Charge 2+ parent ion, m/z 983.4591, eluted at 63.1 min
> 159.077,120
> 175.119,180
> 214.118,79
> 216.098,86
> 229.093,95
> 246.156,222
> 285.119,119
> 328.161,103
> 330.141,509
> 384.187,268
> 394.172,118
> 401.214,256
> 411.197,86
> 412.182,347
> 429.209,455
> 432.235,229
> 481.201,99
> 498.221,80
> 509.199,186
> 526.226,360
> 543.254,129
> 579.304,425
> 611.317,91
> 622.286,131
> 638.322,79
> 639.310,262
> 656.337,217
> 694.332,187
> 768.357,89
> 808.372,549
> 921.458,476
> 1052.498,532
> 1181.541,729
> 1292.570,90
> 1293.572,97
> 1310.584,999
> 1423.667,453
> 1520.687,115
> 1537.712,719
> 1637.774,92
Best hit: TGGNVNLEEMLNDFWAR, probability 99%
Modifications: none
Monoisotopic mass: 1964.9051 Da
Matched intensity: 89%
Source protein: Glypican-6 (GPC6, Q9Y625)
Position in protein: 151-167
Protein's organism: Homo sapiens
Order taken from the database: T1-G2
Marked peaks:
- 159.077: b2
- 175.119: y1
- 214.118: internal NV
- 216.098: b3
- 229.093: internal GGN
- 246.156: y2
- 328.161: internal NVN
- 330.141: b4
- 401.214: a5
- 411.197: b5-H2O
- 412.182: b5-NH3
- 429.209: b5
- 432.235: y3
- 526.226: b6-NH3
- 543.254: b6
- 579.304: y4
- 638.322: b7-H2O
- 639.310: b7-NH3
- 656.337: b7
- 694.332: y5
- 768.357: b8-NH3
- 808.372: y6
- 921.458: y7
- 1052.498: y8
- 1181.541: y9
- 1292.570: y10-H2O
- 1293.572: y10-H2O isotope
- 1310.584: y10
- 1423.667: y11
- 1520.687: y12-NH3
- 1537.712: y12

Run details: Material from Homo sapiens was analysed. Fragmentation used: HCD.